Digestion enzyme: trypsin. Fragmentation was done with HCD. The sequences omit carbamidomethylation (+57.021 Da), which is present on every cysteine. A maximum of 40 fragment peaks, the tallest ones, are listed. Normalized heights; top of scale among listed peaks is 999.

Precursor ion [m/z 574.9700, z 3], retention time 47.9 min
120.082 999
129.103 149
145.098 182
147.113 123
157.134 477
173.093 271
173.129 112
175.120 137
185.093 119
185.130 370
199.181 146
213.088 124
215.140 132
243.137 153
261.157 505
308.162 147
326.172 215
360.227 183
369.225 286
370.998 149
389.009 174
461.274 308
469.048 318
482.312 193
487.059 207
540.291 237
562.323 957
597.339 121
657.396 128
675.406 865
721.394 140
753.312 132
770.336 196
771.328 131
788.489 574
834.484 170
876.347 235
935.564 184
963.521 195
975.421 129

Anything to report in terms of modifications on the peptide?
No reportable modification.

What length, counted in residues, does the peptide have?
Peptide length = 15 residues.

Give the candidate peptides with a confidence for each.
ETLENNSFLITTVNK
P(correct): 99%
Lower-ranked matches: n/a

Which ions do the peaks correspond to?
m/z 120.082: imm F
m/z 129.103: y1-H2O
m/z 147.113: y1
m/z 213.088: b2-H2O
m/z 215.140: internal-TL
m/z 243.137: internal-LE
m/z 261.157: y2
m/z 326.172: b3-H2O
m/z 360.227: y3
m/z 461.274: y4
m/z 562.323: y5
m/z 657.396: y6-H2O
m/z 675.406: y6
m/z 770.336: b7-H2O
m/z 788.489: y7
m/z 935.564: y8

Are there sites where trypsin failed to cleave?
None.

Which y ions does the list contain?
y1, y2, y3, y4, y5, y6, y7 and y8.